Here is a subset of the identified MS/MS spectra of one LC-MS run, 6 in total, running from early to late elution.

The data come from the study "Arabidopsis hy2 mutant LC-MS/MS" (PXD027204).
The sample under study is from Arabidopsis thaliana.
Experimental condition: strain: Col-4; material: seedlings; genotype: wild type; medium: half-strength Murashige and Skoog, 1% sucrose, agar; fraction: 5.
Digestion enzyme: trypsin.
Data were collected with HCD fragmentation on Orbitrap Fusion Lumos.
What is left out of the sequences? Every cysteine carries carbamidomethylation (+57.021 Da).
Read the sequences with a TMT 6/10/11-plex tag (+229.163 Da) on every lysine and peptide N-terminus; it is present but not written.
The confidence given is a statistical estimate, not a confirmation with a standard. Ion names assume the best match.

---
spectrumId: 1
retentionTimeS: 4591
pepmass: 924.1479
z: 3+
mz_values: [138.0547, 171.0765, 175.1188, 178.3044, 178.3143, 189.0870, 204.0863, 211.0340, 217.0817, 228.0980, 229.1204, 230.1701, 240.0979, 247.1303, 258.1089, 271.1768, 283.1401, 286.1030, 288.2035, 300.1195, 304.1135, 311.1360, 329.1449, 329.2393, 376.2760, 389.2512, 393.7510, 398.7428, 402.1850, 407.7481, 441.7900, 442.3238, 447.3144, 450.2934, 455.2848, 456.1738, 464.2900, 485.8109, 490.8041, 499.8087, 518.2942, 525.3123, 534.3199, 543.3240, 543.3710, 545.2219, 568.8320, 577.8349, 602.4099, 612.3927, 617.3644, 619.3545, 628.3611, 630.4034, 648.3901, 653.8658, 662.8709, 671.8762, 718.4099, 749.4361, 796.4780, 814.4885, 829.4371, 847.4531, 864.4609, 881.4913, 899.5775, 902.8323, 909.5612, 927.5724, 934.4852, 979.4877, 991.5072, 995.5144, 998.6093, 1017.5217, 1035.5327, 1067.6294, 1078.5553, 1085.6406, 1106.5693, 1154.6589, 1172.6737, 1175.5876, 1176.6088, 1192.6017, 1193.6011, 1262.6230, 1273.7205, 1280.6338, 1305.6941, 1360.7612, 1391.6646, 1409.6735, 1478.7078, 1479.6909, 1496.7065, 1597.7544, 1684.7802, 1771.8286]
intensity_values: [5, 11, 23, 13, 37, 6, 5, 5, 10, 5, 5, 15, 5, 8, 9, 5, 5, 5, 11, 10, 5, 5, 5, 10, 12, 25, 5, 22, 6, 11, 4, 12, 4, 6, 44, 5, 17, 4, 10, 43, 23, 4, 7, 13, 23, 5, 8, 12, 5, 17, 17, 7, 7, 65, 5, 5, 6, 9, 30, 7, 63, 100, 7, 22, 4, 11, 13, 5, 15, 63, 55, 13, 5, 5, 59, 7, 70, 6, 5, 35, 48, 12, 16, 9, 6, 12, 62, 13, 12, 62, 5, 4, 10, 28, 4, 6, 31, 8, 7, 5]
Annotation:
y1 +R: 175.12
y2 +L: 288.20
y3 +T: 389.25
y4 +E: 518.29
y5 +V: 617.36
y6 +T: 718.41
y7 +E: 847.45
y8 +S: 934.49
y9 +T: 1035.53
y10 +A: 1106.57
y11 +S: 1193.60
y12 +S: 1280.63
y13 +E: 1409.67
y14 +S: 1496.71
y15 +T: 1597.75
y16 +S: 1684.78
y17 +S: 1771.83
b1 +V: 329.24
b2 +L: 442.32
b3 +T: 543.37
b4 +S: 630.40
b6 +PS: 814.49
b7 +I: 927.57
b8 +A: 998.61
b9 +S: 1085.64
b10 +S: 1172.67
b11 +T: 1273.72
b12 +S: 1360.76
y2-17: 271.18
y7-18: 829.44
y9-18: 1017.52
y11-18: 1175.59
y12-18: 1262.62
y13-18: 1391.66
y14-18: 1478.71
y14-17: 1479.69
b4-18: 612.39
b6-18: 796.48
b7-18: 909.56
b9-18: 1067.63
b10-18: 1154.66
a4: 602.41
a7: 899.58
internal-TS-18: 171.08
internal-TS: 189.09
internal-SE: 217.08
internal-VE: 229.12
internal-SES-18: 286.10
internal-SES: 304.11
tag ion: 230.17
Peptide: VLTSPSIASSTSESSATSETVETLR selected as M+1 (confident, 99%)
Modifications: only the fixed ones | Residues the ladder does not order: P5-S6

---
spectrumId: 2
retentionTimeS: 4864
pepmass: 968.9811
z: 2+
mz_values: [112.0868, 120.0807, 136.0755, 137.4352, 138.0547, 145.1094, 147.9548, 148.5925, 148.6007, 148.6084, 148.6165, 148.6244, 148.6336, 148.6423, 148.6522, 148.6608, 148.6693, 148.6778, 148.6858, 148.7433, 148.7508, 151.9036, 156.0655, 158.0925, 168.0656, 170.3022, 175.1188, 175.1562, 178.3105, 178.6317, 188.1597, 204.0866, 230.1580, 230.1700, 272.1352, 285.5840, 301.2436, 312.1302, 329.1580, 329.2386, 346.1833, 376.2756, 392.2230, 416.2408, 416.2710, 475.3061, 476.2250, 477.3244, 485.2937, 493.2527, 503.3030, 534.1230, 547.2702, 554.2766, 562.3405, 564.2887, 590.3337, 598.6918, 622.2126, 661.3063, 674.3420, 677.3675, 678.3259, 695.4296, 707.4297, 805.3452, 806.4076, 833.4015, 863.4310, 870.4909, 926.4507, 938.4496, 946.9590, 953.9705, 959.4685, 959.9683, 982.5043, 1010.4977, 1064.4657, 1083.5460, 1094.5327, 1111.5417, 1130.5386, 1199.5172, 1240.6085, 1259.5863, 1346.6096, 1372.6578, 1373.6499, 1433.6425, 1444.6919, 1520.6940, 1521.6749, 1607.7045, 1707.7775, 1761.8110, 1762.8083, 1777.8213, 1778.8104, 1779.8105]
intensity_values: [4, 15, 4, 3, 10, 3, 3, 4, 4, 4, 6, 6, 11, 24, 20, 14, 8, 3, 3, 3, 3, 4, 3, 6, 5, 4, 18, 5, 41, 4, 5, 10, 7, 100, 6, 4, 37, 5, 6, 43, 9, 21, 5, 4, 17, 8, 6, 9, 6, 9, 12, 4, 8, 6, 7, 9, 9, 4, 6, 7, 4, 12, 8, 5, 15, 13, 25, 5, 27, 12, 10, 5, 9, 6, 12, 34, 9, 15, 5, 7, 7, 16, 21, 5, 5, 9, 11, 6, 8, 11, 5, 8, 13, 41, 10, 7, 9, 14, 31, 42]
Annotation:
y1 +R: 175.12
y3 +GN: 346.18
y4 +F: 493.25
y5 +A: 564.29
y6 +N: 678.33
y8 +TF: 926.45
y10 +GF: 1130.54
y11 +E: 1259.59
y12 +S: 1346.61
y13 +S: 1433.64
y15 +SS: 1607.70
b1 +V: 329.24
b2 +S: 416.27
b3 +S: 503.30
b4 +S: 590.33
b5 +S: 677.37
b6 +E: 806.41
b7 +G: 863.43
b8 +F: 1010.50
b9 +T: 1111.54
b11 +FN: 1372.66
y1-17: 158.09
y2-17: 272.14
y3-17: 329.16
y4-17: 476.23
y6-17: 661.31
b3-18: 485.29
b10-18: 1240.61
a1: 301.24
a3: 475.31
a4: 562.34
a8: 982.50
a9: 1083.55
p-18(2+): 959.47
p-17(2+): 959.97
immonium R-17: 112.09
immonium F: 120.08
tag ion: 230.17
b11 iso1: 1373.65
Peptide: VSSSSEGFTFNAFGNR selected as M+1 (confident, 99%)
Modifications: only the fixed ones | Residues the ladder does not order: G14-N15

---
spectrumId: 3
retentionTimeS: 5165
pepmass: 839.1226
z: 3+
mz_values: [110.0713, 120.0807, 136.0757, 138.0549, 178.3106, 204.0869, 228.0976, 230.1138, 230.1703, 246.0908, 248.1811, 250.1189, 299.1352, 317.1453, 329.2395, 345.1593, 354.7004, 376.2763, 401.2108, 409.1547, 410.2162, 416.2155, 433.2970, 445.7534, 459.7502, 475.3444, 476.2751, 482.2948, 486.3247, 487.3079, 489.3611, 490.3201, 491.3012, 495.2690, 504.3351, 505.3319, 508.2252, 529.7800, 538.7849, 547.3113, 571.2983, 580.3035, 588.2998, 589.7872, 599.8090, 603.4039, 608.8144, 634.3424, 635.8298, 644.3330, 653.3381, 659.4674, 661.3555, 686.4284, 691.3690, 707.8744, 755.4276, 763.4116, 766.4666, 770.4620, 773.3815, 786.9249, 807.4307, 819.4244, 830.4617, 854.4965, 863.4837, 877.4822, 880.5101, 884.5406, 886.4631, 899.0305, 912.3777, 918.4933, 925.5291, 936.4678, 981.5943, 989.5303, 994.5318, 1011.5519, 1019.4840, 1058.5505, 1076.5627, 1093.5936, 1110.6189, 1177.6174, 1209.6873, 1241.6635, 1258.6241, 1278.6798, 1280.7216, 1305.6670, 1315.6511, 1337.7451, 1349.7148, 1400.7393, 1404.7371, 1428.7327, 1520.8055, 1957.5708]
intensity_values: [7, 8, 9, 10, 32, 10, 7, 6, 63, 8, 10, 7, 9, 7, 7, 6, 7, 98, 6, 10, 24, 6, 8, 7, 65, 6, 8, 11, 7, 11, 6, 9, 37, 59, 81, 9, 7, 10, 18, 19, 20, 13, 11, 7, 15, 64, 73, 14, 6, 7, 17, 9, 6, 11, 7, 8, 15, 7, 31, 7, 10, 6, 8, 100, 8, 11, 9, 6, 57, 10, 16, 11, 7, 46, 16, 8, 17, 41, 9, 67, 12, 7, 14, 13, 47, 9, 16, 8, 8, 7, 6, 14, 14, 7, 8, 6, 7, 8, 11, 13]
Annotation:
y1 +K: 376.28
y2 +Q: 504.34
y3 +V: 603.40
y4 +Y: 766.47
y5 +N: 880.51
y6 +M: 1011.55
y7 +V: 1110.62
y8 +V: 1209.69
y9 +A: 1280.72
y10 +G: 1337.75
y12(2+) +ST: 763.41
b2 +M[Oxidation]V: 476.28
b3 +A: 547.31
b4 +S: 634.34
b5 +G: 691.37
b6 +Q: 819.42
b7 +V: 918.49
b8 +A: 989.53
b9 +S: 1076.56
b10 +T: 1177.62
b12 +GA: 1305.67
b13 +V: 1404.74
y2-18: 486.32
y2-17: 487.31
y5-17: 863.48
y6-17: 994.53
y7-17: 1093.59
b6-64: 755.43
b7-64: 854.50
b8-64: 925.53
b9-18: 1058.55
b12-64: 1241.66
internal-TGA: 230.11
internal-MN: 246.09
internal-ASTG: 317.15
internal-VMN: 345.16
internal-MNY: 409.15
internal-VMNY: 508.23
immonium Y: 136.08
tag ion: 230.17
Peptide: M[Oxidation]VASGQVASTGAVVMNYVQK selected as M+1 (confident, 99%)
Modifications: oxidation on M1 | Residues the ladder does not order: M1-V2

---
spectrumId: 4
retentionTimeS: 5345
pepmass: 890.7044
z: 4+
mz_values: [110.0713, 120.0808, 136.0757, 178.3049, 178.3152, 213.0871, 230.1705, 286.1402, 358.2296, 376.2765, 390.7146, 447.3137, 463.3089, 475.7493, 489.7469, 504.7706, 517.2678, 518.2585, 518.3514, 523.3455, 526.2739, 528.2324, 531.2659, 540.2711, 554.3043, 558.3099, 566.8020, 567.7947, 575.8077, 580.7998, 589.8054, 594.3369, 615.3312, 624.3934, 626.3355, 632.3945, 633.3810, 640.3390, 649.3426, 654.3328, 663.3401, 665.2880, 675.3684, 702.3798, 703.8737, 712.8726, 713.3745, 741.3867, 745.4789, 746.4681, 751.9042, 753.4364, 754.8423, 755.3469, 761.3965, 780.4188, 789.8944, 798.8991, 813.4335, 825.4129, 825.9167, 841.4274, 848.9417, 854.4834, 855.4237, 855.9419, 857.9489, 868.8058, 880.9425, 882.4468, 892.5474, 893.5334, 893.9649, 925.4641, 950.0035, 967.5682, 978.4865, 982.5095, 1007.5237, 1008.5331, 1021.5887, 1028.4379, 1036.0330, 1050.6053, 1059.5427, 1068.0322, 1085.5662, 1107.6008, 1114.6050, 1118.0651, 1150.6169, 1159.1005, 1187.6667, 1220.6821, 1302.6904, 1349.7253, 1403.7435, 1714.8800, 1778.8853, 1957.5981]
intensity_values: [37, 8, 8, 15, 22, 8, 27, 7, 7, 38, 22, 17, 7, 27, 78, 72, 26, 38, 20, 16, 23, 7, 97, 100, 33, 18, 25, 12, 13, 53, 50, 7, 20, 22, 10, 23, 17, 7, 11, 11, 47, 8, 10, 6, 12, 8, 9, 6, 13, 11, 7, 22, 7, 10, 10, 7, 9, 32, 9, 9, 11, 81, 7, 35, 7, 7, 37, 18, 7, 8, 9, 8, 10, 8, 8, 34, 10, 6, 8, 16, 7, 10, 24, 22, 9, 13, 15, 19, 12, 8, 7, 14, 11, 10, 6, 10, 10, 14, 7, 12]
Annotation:
y1 +K: 376.28
y2 +F: 523.35
y3 +T: 624.39
y4 +E: 753.44
y5 +T: 854.48
y6 +L: 967.57
y7 +M[Oxidation]: 1114.61
y8(2+) +H: 626.34
y13: 1778.89
y14(2+) +A: 925.46
y17(2+) +GDL: 1068.03
b1 +Q: 358.23
b3 +AE: 558.31
b4 +G: 615.33
b6 +PE: 841.43
b7 +H: 978.49
b7(2+): 489.75
b8(2+) +T: 540.27
b9(2+) +V: 589.81
b10(2+) +F: 663.34
b11(2+) +V: 712.87
b12(2+) +G: 741.39
b13(2+) +D: 798.90
y7-64: 1050.61
y8-64: 1187.67
y8-64(2+): 594.34
y9-64: 1302.69
y10-64: 1403.74
y13-64: 1714.88
y13-18(2+): 880.94
y17-64(2+): 1036.03
b8-18(2+): 531.27
b9-18(2+): 580.80
b10-18(2+): 654.33
b11-18(2+): 703.87
b13-18(2+): 789.89
b15-17(2+): 882.45
a6: 813.43
internal-PD: 213.09
internal-GDL: 286.14
internal-PDVTD: 528.23
internal-PDVTDH: 665.29
immonium H: 110.07
immonium F: 120.08
tag ion: 230.17
b11(2+) iso1: 713.37
Peptide: QAEGPEHTVFVGDLAPDVTDHM[Oxidation]LTETFK selected as M+1 (confident, 98%)
Modifications: oxidation on M22 | Residues the ladder does not order: A2-E3, P5-E6, P16-D20

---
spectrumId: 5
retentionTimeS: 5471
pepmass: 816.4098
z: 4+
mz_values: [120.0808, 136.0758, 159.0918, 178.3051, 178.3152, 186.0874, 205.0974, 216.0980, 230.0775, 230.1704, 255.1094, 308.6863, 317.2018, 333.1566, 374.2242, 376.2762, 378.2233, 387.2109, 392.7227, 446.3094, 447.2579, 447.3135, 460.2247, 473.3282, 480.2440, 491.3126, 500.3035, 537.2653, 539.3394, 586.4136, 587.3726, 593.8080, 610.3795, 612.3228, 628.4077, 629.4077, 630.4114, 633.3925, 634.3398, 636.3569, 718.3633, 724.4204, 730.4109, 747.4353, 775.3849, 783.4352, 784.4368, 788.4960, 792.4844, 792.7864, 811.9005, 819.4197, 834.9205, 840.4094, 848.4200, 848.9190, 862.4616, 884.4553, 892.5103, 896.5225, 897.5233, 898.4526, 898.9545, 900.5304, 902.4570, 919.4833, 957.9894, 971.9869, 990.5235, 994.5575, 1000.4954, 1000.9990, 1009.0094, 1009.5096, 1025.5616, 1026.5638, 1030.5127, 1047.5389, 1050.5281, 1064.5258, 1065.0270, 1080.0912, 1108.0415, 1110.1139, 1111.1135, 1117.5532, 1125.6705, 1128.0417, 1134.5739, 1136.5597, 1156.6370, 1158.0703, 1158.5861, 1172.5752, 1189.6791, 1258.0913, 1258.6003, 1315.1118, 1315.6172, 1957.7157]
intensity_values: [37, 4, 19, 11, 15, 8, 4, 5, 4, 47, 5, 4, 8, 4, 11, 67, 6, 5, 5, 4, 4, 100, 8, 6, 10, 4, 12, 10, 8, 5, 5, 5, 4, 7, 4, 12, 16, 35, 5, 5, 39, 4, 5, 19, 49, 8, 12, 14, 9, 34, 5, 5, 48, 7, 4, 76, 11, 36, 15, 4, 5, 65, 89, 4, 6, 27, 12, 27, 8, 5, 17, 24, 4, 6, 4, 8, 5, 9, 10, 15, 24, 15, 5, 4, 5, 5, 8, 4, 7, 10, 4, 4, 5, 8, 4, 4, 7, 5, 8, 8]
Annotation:
y1 +K: 376.28
y2 +A: 447.31
y3 +W: 633.39
y4 +N: 747.44
y5 +N[Deamidated]: 862.46
y6 +G: 919.48
y7 +A: 990.52
y8 +G: 1047.54
y9 +S: 1134.57
b1 +S: 317.20
b2 +G: 374.22
b4 +PY: 634.34
b6 +GQ: 819.42
b9(2+) +TFR: 612.32
b11(2+) +PD: 718.36
b12(2+) +N: 775.38
b13(2+) +F: 848.92
b14(2+) +V: 898.45
b15(2+) +F: 971.99
b16(2+) +G: 1000.50
b17(2+) +Q: 1064.53
b18(2+) +S: 1108.04
b19(2+) +G: 1136.56
b22(2+) +AGN[Deamidated]: 1258.09
b23(2+) +N: 1315.11
y3-17(2+): 308.69
y4-17: 730.41
y8-17: 1030.51
y9-17: 1117.55
y14-17(2+): 848.42
b7-18: 902.46
b13-17(2+): 840.41
b19-17(2+): 1128.04
p-17(4+): 811.90
internal-GQ: 186.09
internal-FG: 205.10
internal-QS: 216.10
internal-DN: 230.08
internal-FGQ: 333.16
immonium F: 120.08
immonium Y: 136.08
immonium W: 159.09
tag ion: 230.17
b14(2+) iso1: 898.95
b16(2+) iso1: 1001.00
b17(2+) iso1: 1065.03
b22(2+) iso1: 1258.60
b23(2+) iso1: 1315.62
Peptide: SGPYGQTFRPDNFVFGQSGAGN[Deamidated]NWAK selected as M+1 (probable, 90%)
Modifications: deamidation on N22 | Residues the ladder does not order: P3-Y4, G5-Q6, T7-R9, P10-D11

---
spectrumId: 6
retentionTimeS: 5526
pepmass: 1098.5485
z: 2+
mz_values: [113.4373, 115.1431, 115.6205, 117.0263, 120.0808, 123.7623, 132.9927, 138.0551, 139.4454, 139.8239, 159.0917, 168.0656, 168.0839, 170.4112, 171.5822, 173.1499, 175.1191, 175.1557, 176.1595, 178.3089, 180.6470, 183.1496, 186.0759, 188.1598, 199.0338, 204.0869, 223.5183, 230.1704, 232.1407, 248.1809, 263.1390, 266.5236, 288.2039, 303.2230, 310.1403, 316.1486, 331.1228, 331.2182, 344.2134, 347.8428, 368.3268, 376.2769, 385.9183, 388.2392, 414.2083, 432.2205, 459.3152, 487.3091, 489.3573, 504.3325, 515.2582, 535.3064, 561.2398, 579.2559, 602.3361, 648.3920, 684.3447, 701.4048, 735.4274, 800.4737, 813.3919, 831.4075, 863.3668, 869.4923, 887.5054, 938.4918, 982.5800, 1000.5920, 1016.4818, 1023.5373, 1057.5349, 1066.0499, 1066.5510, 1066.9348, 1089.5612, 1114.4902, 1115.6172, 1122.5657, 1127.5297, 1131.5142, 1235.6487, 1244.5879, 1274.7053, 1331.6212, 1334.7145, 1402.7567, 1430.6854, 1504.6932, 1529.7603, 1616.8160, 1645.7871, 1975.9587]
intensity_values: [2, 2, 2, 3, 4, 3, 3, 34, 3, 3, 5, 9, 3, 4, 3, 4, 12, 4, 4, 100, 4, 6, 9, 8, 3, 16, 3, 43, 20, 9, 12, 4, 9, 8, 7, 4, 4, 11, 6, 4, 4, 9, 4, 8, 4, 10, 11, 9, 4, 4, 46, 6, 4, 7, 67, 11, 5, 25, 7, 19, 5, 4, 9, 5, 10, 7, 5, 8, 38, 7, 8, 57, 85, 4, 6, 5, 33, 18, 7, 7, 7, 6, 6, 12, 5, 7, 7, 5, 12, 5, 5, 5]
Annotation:
y1 +R: 175.12
y2 +G: 232.14
y4 +AE: 432.22
y5 +M[Oxidation]: 579.26
b1 +T: 331.22
b2 +G: 388.24
b3 +V: 487.31
b4 +D: 602.34
b5 +V: 701.40
b6 +V: 800.47
b7 +S: 887.51
b8 +L: 1000.59
b9 +D: 1115.62
b11 +WT: 1402.76
y4-18: 414.21
y5-64: 515.26
y9-64: 1016.48
y10-64: 1131.51
y11-64: 1244.59
y12-64: 1331.62
y13-64: 1430.69
y14-64: 1529.76
b7-18: 869.49
b8-18: 982.58
a1: 303.22
a3: 459.32
p-64(2+): 1066.05
internal-SLD: 316.15
immonium W: 159.09
tag ion: 230.17
p-64(2+) iso1: 1066.55
Peptide: TGVDVVSLDWTVDM[Oxidation]AEGR selected as M+1 (confident, 99%)
Modifications: oxidation on M14 | Residues the ladder does not order: W10-T11, V12-D13, A15-E16